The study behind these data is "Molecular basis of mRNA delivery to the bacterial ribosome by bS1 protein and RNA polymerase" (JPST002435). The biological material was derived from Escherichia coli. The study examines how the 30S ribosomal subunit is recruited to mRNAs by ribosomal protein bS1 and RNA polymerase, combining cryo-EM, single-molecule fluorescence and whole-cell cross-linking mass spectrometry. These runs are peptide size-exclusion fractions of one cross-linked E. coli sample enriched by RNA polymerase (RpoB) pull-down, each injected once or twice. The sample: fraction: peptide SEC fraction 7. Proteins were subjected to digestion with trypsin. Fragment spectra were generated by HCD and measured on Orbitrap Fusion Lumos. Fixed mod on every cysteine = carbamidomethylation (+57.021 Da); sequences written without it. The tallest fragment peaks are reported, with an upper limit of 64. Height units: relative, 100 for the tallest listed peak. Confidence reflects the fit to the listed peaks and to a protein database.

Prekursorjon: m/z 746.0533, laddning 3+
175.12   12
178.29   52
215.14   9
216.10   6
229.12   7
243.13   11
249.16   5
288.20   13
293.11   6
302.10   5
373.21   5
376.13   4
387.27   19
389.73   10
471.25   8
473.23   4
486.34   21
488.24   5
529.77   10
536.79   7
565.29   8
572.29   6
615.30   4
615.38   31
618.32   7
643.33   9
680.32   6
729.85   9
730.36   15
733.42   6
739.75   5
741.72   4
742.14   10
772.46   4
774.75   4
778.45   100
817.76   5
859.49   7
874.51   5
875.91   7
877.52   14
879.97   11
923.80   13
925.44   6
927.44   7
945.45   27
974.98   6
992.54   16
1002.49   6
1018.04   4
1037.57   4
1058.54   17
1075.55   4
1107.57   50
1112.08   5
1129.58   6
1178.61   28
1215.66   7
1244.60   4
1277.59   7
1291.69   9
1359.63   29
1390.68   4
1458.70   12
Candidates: no confident match
Measured neutral mass: 2235.138 Da